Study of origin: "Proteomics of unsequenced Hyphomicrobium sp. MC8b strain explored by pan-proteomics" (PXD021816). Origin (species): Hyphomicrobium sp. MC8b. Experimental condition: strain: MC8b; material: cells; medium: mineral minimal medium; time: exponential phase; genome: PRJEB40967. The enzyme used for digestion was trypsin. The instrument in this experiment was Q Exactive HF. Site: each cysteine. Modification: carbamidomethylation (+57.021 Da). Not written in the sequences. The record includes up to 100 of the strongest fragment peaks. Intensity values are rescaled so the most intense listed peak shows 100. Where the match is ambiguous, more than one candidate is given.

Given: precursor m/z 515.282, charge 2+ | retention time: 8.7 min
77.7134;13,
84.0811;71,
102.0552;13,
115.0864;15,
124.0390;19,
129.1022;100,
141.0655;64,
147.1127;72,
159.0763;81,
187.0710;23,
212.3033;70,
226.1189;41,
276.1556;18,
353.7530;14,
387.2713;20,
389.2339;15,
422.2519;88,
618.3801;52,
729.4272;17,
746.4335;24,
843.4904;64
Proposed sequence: GEPQTKLEK 0.99
Mods: none
Formula: C44H76N12O16
Backbone bonds with an ion: 6 of 8
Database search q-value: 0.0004
Precursor neutral mass: 1028.549 Da
Order not fixed by the main ion series: G1-E2, T5-K6
Fragment annotation: 84.0811 -> imm K-NH3 | 102.0552 -> imm E | 129.1022 -> y1-H2O | 147.1127 -> y1 | 159.0763 -> a2 | 187.0710 -> b2 | 226.1189 -> internal PQ | 276.1556 -> y2 | 389.2339 -> y3 | 422.2519 -> y7^2 | 618.3801 -> y5 | 746.4335 -> y6 | 843.4904 -> y7